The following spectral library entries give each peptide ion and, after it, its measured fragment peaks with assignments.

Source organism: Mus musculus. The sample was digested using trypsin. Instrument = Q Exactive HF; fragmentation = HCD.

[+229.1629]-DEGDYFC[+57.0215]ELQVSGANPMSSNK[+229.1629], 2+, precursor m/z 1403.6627
120.081  3 imm F | 133.043  2 imm C(cam)
136.076  3 imm Y | 153.102  2
173.150  4 | 175.156  2
176.160  4 | 186.153  5
188.160  8 | 201.106  3 int PM-CO
229.101  2 int PM | 229.167  2
230.170  95 intact tag | 230.176  10
242.150  2 int LQ | 243.109  2 int GAN
247.197  3 | 248.181  5
273.212  7 | 290.080  5 int C[+57.0215]E
301.426  3 | 308.106  3 int FC[+57.0215]
313.243  3 | 316.132  3 int PMS
330.141  3 int SGAN | 330.270  3
343.143  1 int NPM | 345.196  29 b1
353.182  2 | 359.249  1 y1-NH3
376.275  23 y1 | 385.154  2 int C[+57.0215]EL-H2O
403.164  4 int C[+57.0215]EL | 437.149  2 int FC[+57.0215]E
446.244  13 a2 | 447.150  1
473.292  4 y2-NH3 | 474.240  18 b2
490.318  16 y2 | 517.208  2 int PMSSN
531.225  2 int C[+57.0215]ELQ | 531.261  9 b3
548.288  5 | 549.272  3
559.341  2 y3-H2O | 574.303  8
577.351  21 y3 | 628.278  4 b4-H2O
646.288  100 b4 | 646.371  3 y4-H2O
663.312  2 | 664.383  26 y4
735.351  2 | 737.359  1
738.359  1 | 781.357  9 a5
795.423  3 y5 | 809.352  28 b5
874.466  4 y6-H2O | 875.451  2 y6-NH3
892.476  41 y6 | 928.426  10 a6
938.409  2 b6-H2O | 956.420  18 b6
989.491  2 y7-NH3 | 1006.519  7 y7
1025.442  5 | 1077.558  2 y8
1088.457  9 a7 | 1116.452  10 b7
1134.577  6 y9 | 1154.484  3
1155.487  3 | 1204.587  1 y10-NH3
1217.498  9 a8 | 1221.609  9 y10
1227.482  1 b8-H2O | 1228.484  2
1245.493  21 b8 | 1320.677  3 y11
1321.679  4 y11 iso1 | 1330.582  3 a9
1331.585  4 a9 iso1 | 1358.578  9 b9
1359.581  9 b9 iso1 | 1375.602  4
1376.608  5 | 1432.712  2
1448.737  2 y12 | 1458.637  2 a10
1459.640  2 a10 iso1 | 1469.626  2
1486.635  8 b10 | 1487.638  10 b10 iso1
1562.822  1 | 1585.705  2 b11
1586.708  2 b11 iso1 | 1730.765  1
1801.797  1 | 1915.840  1
Reliability: 0.99

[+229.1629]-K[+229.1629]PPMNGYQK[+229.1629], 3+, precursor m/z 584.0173
120.081  7 | 134.993  10
136.076  13 imm Y | 136.989  2
142.097  2 | 158.092  6
159.092  2 | 159.928  2
173.150  6 | 175.119  25
176.160  7 | 178.053  2
186.153  5 | 188.160  7
193.916  6 | 201.123  2
201.921  7 | 207.051  2
213.237  7 | 213.243  20
215.139  2 | 229.167  2
230.164  2 | 230.170  100 intact tag
230.177  7 | 233.893  2
235.889  4 | 237.922  2
246.165  2 | 247.197  9
248.181  38 | 248.187  3
257.161  2 | 257.171  2
261.905  2 | 261.924  7
262.151  2 | 263.920  7
274.187  15 | 277.919  2
279.915  2 | 279.935  2
280.220  10 | 287.958  2
290.182  4 | 293.113  2
294.218  4 b1 2+ | 300.156  2
301.429  9 | 311.887  4
313.244  2 | 315.259  6
323.234  5 | 329.181  2
330.270  2 | 333.188  2
333.982  5 | 335.978  5
342.744  4 b2 2+ | 343.143  2
343.254  7 | 350.195  2
376.275  27 y1 | 382.166  4
388.135  2 | 403.230  2
415.250  2 | 430.300  6
433.309  5 | 440.198  3
442.793  2 | 447.312  5
487.309  2 y2-NH3 | 504.334  9 y2
506.319  2 | 513.334  5
514.801  2 | 532.272  2
552.311  2 | 559.433  9 a1
582.306  2 y8 2+ | 587.427  13 b1
632.285  2 | 635.361  4
660.280  2 | 667.399  2 y3
724.421  8 y4 | 764.401  5
769.454  3 | 824.377  4
838.461  6 y5 | 893.446  5
937.461  2 | 969.502  2 y6
991.470  2 | 1009.496  14
1011.506  6 | 1066.555  5 y7
1163.609  12 y8 | 1435.770  2
Reliability: 0.99

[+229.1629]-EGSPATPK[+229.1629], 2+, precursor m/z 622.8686
123.199  4 | 133.417  4
136.076  7 | 158.092  6
158.136  6 | 172.176  5
175.119  5 | 176.171  5
178.577  5 | 186.153  7
230.170  93 intact tag | 230.177  12
248.181  100 | 248.187  12
256.428  5 | 270.144  7 int PAT
284.286  5 | 294.955  7
301.418  11 | 301.428  87
331.217  5 a1 | 350.194  11
359.212  7 b1 | 376.276  17 y1
398.162  11 | 416.234  27 b2
439.188  19 | 473.328  58 y2
475.271  10 a3 | 503.266  28 b3
511.283  6 | 643.360  7 a5
671.357  23 b5 | 728.461  23
728.496  15 | 742.466  10 y5
744.409  8 a6 | 772.405  12 b6
813.261  6 | 886.517  8 y7
1063.569  7 | 1240.900  5
Reliability: 0.99

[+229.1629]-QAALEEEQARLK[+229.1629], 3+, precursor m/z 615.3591
120.081  28 | 134.994  3
136.076  31 | 138.055  5
150.605  3 | 155.082  12
156.123  3 | 157.109  4
158.092  14 | 173.150  4
175.119  21 | 175.140  3
176.160  5 | 186.153  4
188.160  4 | 211.144  3
214.175  7 | 214.181  52
221.103  3 | 226.119  7
228.155  3 | 230.170  100 intact tag
230.176  9 | 235.119  3
247.197  6 | 248.181  95
248.187  6 | 269.330  3
272.884  3 | 288.204  4
301.428  22 | 305.161  5
308.223  3 | 315.260  4
322.151  3 | 323.234  4 y3 2+
323.909  4 | 330.234  12 a1
343.254  4 | 350.195  3
358.229  15 b1 | 376.275  30 y1
392.237  3 | 419.071  3
422.783  3 y5 2+ | 429.266  15 b2
429.396  3 | 444.818  7
452.131  3 | 469.255  13
476.705  3 | 477.144  3
477.851  5 | 487.308  3 y6 2+
489.360  16 y2 | 500.304  22 b3
503.336  4 | 517.282  5
587.300  13 | 613.387  17 b4
684.331  4 | 742.429  15 b5
750.754  3 | 760.368  5
761.369  6 | 827.530  6 y5-NH3
844.475  4 | 976.495  5
1038.206  3 | 1075.500  4
1124.555  3 | 1143.216  4
1313.381  4 | 1365.976  4
1529.809  4 | 1533.831  4
1535.821  4 | 1715.560  3
Reliability: 0.99